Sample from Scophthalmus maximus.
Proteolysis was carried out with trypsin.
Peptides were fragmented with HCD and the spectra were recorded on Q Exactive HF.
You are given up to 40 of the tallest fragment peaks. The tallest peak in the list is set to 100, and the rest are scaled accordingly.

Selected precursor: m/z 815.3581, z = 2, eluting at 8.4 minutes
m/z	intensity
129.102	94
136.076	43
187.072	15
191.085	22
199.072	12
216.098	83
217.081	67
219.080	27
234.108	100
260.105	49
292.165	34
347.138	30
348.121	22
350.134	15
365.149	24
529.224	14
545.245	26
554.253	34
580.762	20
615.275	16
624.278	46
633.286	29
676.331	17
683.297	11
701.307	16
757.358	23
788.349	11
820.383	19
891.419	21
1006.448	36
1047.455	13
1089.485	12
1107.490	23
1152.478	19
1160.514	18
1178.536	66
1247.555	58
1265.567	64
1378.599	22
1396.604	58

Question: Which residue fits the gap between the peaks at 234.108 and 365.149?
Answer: Gap: 131.041 | Match: methionine (M) | Residue mass: 131.040

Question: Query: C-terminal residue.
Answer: Serine [S].

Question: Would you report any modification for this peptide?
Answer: Nope.

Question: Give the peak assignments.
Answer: 234.108 -> y2 +QS, 365.149 -> y3 +M, 1152.478 -> y12, 187.072 -> b2 +GE, 350.134 -> b3 +Y, 676.331 -> b6 +KPT, 820.383 -> b8 +GS, 891.419 -> b9 +A, 1006.448 -> b10 +D, 1107.490 -> b11 +T, 554.253 -> b11 2+, 1178.536 -> b12 +A, 1265.567 -> b13 +S, 633.286 -> b13 2+, 1396.604 -> b14 +M, 216.098 -> y2-H2O, 217.081 -> y2-NH3, 347.138 -> y3-H2O, 348.121 -> y3-NH3, 1089.485 -> b11-H2O, 545.245 -> b11-H2O 2+, 1160.514 -> b12-H2O, 580.762 -> b12-H2O 2+, 1247.555 -> b13-H2O, 624.278 -> b13-H2O 2+, 1378.599 -> b14-H2O, 191.085 -> int. SM-CO, 219.080 -> int. SM, 260.105 -> int. MQ, 292.165 -> int. YK, 529.224 -> int. PTGSAD, 136.076 -> Y immonium

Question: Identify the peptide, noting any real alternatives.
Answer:
  GEYKPTGSADTASMQS (99%)

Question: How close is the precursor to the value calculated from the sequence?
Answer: The deviation from the calculated m/z of 815.3567 is +1.7 ppm.

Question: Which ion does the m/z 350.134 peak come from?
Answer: You are looking at b3 at m/z 350.134, which corresponds to the first 3 residues (GEY), charge 1+.

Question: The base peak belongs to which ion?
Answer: What appears at m/z 234.108 is y2, namely the last 2 residues (QS), charge 1+.

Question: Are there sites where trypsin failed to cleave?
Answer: No, none.